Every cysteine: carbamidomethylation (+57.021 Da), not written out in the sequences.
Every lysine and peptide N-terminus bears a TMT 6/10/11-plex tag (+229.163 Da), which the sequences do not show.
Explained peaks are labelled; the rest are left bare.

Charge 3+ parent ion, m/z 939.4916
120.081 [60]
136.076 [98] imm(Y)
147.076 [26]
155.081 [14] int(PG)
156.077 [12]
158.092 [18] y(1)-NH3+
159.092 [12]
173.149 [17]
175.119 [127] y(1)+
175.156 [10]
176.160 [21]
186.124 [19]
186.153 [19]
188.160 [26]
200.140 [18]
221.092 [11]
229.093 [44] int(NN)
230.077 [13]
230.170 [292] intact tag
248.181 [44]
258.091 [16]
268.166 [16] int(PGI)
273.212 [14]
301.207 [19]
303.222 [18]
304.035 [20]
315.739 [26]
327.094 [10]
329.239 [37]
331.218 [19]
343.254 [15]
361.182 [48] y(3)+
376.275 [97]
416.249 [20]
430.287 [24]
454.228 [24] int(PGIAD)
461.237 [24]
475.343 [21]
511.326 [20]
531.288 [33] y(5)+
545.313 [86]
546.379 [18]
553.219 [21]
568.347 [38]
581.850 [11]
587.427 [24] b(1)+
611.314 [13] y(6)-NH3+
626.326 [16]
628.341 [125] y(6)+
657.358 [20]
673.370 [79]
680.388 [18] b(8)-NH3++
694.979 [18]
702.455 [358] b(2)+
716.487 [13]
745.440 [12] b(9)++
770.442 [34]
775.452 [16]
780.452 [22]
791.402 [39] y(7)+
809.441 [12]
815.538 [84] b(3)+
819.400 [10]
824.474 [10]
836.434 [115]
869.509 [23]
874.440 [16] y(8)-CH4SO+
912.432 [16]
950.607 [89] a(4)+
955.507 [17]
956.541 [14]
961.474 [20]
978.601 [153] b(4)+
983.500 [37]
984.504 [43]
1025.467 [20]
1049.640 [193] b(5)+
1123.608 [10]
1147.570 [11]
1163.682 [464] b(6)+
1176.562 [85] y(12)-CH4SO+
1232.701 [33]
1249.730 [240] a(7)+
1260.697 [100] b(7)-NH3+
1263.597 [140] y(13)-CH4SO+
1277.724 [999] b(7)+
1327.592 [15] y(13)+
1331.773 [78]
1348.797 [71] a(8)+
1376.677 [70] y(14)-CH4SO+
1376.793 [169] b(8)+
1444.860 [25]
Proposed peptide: KDLYANNVLSGGSTM[Oxidation]YPGIADR
Estimated confidence: 99%
Mods: oxidation on M15
Elemental formula: C117[13C]8H200N30[15N]2O39S
Calculated mass: 2815.4580 Da
Precursor error: -1.8 ppm
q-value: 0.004

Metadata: The study compares the proteome response to acute heat shock in three amphipod species, two cold-adapted endemics and one widespread Holarctic species. Animals acclimated at 6 °C were exposed to 24.6 °C or kept at 6 °C for 24 h, with additional pre-exposure controls and a pooled reference, multiplexed by TMT 10-plex labelling. Experimental condition: organism: Gammarus lacustris; material: whole body; mixed conditions: heat shock (24.6 °C, 24 h), control 6 °C before and after exposition, pooled reference. The protease here was trypsin. Run on Q Exactive. Charge deconvolution was applied to those fragments whose charge was readable.